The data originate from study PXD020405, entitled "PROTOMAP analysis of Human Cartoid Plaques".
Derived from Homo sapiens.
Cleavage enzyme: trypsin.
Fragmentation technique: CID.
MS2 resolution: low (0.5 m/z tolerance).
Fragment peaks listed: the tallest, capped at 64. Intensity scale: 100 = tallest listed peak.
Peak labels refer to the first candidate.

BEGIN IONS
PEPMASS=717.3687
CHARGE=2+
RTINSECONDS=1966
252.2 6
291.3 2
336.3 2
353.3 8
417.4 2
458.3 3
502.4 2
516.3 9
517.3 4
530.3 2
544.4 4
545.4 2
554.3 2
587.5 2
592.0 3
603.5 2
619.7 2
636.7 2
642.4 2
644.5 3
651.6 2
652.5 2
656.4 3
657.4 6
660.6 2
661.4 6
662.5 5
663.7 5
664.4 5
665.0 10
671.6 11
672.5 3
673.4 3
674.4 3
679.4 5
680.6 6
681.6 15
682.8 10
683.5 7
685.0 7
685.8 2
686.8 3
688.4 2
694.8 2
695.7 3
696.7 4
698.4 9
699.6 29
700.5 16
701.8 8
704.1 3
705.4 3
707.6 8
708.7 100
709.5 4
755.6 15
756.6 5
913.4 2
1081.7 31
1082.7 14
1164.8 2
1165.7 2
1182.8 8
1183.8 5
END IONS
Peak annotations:
417.4 y(3) +NQR
755.6 y(7)
1081.7 y(10) +PTQ
1182.8 y(11) +T
592.0 y(11)++
252.2 b(2) +GH[Carbamidomethyl]
353.3 b(3) +T
679.4 b(6) +PTQ
1164.8 y(11)-H2O
661.4 b(6)-H2O
708.7 prec-H2O++
756.6 y(7) M+1
1082.7 y(10) M+1
1183.8 y(11) M+1
Plausible peptides:
- GH[Carbamidomethyl]TPTQPGALNQR [45%]
- [Carbamidomethyl]-GHTPTQPGALNQR [20%]
Measured neutral mass: 1432.723 Da